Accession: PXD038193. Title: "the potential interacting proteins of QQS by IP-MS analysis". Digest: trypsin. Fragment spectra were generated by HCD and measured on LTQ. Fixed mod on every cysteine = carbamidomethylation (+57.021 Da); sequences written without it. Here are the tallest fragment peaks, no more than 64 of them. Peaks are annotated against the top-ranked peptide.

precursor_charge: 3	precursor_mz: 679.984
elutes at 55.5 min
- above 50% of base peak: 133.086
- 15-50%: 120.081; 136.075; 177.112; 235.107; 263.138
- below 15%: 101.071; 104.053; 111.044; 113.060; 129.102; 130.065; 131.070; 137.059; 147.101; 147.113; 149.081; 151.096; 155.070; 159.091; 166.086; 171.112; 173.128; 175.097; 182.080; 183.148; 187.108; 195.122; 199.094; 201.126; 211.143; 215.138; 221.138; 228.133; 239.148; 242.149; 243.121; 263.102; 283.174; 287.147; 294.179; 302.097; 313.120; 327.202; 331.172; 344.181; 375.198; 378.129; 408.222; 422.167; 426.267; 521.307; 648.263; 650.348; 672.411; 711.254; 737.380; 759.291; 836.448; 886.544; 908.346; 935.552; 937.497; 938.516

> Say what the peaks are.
{"147.113": "y1", "294.179": "y2", "408.222": "y3", "521.307": "y4", "650.348": "y5", "737.380": "y6", "836.448": "y7", "937.497": "y8", "263.102": "b2", "711.254": "b6", "129.102": "y1-H2O", "235.107": "a2", "302.097": "int(DDA)", "378.129": "int(FDD)", "120.081": "imm(F)", "136.075": "imm(Y)"}

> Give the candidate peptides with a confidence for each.
DFFDDALNYTVSELNFK - 0.99

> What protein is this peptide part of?
Protein ACTIVITY OF BC1 COMPLEX KINASE 3, chloroplastic (ABC1K3, Q9MA15), residues 452 to 468 (shared; other genes: 1).

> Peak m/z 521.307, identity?
The m/z 521.307 peak is y4, meaning the last 4 residues (LNFK), charge 1+.

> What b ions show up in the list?
b2 and b6.

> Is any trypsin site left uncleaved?
None present.